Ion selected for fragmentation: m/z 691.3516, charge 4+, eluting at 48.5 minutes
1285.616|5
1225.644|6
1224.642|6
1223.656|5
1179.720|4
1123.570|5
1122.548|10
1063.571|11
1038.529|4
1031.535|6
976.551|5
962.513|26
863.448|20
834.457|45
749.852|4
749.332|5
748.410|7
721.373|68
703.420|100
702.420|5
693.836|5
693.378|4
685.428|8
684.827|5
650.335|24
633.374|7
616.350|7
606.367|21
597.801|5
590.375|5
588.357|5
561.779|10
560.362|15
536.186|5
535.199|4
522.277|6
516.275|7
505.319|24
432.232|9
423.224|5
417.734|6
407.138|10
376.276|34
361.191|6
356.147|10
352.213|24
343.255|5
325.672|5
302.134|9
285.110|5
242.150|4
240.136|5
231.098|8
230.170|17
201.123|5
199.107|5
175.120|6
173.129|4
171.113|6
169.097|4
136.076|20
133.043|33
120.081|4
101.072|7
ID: [TMT6plex]-YEQAIQC[Carbamidomethyl]YTEAISLC[Carbamidomethyl]PTEK[TMT6plex] (prob. 99%)
Calculated monoisotopic mass: 2761.3708 Da
Explained intensity: 73%
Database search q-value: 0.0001
Measured neutral mass: 2761.377 Da
Order taken from the database: Y1-E2, T9-I12, S13-L14
Ion assignments: y1 (376.276), y2 (505.319), y3 (606.367), y4 (703.420), y4^2 (352.213), y5 (863.448), y5^2 (432.232), y7 (1063.571), b2 (522.277), b3 (650.335), b4 (721.373), b5 (834.457), b6 (962.513), b7 (1122.548), b8 (1285.616), y3-18 (588.357), y5-18^2 (423.224), a4 (693.378), internal-PT-28 (171.113), internal-IS-28 (173.129), internal-PT (199.107), internal-IS (201.123), internal-TE (231.098), internal-IQ (242.150), internal-TEA (302.134), Q immonium (101.072), C(cam) immonium (133.043), Y immonium (136.076), tag ion (230.170)

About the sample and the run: The sample was obtained from Rattus norvegicus. Conditions of this sample: material: adenohypophysis; multiplexed conditions: negative control and GnRH (gonadorelin) treated. Proteolysis was carried out with trypsin. Which instrument and fragmentation? Q Exactive HF and HCD.